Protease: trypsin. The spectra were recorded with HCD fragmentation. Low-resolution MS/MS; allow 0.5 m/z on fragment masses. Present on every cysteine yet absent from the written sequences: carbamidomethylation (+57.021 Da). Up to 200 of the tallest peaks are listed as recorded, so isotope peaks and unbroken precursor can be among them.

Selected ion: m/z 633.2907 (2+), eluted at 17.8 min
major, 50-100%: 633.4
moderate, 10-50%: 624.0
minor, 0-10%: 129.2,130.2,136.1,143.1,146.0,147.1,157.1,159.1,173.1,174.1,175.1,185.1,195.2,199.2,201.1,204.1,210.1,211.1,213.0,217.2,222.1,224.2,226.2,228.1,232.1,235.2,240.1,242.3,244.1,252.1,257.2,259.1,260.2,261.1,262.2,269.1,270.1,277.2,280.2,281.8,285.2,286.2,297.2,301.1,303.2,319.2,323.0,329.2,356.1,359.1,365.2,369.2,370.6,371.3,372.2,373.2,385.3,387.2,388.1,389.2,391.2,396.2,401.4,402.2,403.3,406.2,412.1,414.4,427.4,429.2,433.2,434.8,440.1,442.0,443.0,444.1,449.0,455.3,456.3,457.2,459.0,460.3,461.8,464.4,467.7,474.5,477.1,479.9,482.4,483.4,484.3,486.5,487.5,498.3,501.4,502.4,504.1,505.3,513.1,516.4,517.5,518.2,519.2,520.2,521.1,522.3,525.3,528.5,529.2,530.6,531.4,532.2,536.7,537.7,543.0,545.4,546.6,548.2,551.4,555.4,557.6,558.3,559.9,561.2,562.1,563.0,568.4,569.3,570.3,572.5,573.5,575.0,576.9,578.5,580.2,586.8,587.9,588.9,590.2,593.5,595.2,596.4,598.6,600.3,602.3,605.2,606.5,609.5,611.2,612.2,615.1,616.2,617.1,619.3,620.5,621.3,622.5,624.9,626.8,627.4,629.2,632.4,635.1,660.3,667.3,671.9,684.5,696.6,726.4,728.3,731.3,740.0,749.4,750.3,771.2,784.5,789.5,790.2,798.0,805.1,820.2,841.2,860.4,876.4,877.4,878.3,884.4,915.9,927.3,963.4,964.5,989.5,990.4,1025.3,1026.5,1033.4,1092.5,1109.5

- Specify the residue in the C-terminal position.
  R, arginine.

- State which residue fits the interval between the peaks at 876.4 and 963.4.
  gap=87.0; residue=serine (S); residue mass=87.0

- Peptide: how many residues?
  Number of residues: 10.

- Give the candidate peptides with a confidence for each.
  (ac)-MESSEEEVKR
Reliability: almost certain, 99%

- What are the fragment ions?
  146.0 → a1
174.1 → b1
175.1 → y1
286.2 → y2-17
372.2 → b3-18
477.1 → b4
482.4 → y8(2+)
531.4 → y4
532.2 → y4+i
624.0 → p-18(2+)
876.4 → y7
877.4 → y7+i
963.4 → y8
964.5 → y8+i
1092.5 → y9

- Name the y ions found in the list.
  y1, y4, y7, y8 and y9.

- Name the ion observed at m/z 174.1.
  The peak at m/z 174.1 is assigned to b1, which represents the first residue (M), charge 1+.